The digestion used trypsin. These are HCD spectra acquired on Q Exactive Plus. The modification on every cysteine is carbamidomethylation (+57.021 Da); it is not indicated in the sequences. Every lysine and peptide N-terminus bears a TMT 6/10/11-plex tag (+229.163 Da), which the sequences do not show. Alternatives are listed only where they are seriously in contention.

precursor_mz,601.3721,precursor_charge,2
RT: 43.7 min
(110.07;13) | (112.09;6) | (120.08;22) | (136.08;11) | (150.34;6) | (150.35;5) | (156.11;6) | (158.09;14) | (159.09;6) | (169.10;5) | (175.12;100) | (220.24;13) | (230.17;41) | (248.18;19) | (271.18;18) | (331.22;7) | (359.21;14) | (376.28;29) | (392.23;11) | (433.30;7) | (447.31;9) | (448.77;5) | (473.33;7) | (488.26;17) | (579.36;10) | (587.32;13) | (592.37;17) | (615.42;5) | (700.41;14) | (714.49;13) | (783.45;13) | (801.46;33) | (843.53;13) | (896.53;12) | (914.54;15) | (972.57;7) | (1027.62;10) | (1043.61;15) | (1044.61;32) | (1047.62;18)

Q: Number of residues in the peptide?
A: Residues: 8.

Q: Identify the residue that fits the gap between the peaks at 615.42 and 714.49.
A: For a gap of 99.07, the match is valine (V), with residue mass 99.07.

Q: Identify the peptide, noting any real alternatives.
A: EEVLTILR
Confidence: 0.99

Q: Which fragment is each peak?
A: 175.12 y1, 230.17 intact tag, 801.46 b5, 271.18 y2-NH3, 592.37 p-H2O^2, 488.26 b2, 914.54 b6, 359.21 b1, 158.09 y1-NH3, 700.41 b4, 587.32 b3, 783.45 b5-H2O, 843.53 y7, 714.49 y6, 896.53 b6-H2O, 1027.62 b7, 331.22 a1, 112.09 imm(R-NH3), 615.42 y5

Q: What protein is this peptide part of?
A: sulfate adenylyltransferase (sat, A0A6P1ZKR7), residues 397 to 404.